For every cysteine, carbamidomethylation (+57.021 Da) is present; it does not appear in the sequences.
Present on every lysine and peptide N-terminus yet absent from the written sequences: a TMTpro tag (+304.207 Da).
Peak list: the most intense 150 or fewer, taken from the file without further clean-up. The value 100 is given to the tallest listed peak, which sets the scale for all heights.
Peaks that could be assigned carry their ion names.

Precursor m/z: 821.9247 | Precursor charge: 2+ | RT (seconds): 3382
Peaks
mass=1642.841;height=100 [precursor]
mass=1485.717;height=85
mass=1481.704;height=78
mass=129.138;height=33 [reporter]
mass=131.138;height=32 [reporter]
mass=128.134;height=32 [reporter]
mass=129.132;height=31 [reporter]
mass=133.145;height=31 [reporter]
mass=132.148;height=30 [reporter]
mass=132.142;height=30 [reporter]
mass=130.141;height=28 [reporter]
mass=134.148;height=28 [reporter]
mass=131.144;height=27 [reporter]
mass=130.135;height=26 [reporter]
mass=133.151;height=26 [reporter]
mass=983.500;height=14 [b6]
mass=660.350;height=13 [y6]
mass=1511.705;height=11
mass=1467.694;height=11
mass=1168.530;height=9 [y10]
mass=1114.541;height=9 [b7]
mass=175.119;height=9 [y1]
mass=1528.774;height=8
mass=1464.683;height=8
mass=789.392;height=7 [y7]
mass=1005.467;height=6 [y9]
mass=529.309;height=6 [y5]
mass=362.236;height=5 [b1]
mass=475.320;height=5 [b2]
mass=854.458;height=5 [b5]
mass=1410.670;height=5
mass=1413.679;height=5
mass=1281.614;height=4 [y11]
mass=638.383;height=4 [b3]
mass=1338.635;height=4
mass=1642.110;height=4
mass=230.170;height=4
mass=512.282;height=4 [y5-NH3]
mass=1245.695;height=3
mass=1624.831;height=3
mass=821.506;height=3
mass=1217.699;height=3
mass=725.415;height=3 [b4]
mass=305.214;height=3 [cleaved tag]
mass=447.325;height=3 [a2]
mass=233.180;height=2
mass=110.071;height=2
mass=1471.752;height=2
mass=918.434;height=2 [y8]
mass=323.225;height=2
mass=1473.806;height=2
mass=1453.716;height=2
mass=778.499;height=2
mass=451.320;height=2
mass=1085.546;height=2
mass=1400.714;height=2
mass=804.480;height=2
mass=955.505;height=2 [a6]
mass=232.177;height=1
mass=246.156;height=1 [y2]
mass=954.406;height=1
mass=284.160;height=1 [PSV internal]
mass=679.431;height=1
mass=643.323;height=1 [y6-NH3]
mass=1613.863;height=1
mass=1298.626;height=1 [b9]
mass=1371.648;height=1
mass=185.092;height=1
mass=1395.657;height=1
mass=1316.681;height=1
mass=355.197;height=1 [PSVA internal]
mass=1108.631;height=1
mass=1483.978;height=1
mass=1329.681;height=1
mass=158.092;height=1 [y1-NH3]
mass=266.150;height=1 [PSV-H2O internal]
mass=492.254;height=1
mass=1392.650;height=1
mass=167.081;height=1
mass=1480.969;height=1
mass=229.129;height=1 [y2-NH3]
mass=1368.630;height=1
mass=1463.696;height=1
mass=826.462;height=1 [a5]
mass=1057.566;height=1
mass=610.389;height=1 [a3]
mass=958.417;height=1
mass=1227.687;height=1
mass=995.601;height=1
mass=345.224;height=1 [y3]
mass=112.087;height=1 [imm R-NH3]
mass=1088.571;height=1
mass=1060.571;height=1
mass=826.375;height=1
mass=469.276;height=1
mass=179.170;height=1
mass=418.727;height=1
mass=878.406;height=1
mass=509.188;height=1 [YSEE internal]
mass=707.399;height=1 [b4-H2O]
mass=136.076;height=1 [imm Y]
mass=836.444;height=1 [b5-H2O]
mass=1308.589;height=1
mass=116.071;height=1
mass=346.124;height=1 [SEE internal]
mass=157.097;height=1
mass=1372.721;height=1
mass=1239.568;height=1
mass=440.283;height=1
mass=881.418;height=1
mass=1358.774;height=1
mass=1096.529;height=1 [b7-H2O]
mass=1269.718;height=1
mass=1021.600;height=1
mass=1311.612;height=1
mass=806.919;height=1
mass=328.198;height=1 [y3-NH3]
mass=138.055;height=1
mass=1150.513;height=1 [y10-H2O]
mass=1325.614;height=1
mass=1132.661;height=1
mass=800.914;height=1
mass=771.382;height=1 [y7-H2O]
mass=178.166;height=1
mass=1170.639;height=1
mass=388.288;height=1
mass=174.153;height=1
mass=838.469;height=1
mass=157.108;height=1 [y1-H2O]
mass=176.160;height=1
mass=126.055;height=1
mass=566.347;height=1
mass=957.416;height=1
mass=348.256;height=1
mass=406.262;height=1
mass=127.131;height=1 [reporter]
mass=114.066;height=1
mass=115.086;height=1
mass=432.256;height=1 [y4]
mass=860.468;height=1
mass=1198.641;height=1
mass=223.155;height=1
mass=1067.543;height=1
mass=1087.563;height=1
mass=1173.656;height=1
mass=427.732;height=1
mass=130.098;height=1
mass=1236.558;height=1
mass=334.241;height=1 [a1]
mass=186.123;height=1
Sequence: GIYSEEMPSVAR, probability 0.99
Modifications: only the fixed ones | Precursor error: -0.5 ppm | Measured neutral mass: 1641.835 Da | Residues the ladder does not order: none

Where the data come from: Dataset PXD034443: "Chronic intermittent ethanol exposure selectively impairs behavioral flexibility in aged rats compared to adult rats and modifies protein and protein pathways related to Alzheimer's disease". The sample was taken from Rattus norvegicus. The sample: material: hippocampus; time: aged (70 weeks old at start); tmt mix: ethanol gavage and water gavage rats; fraction: 19. Digestion was done with trypsin. MS/MS acquired on Q Exactive HF.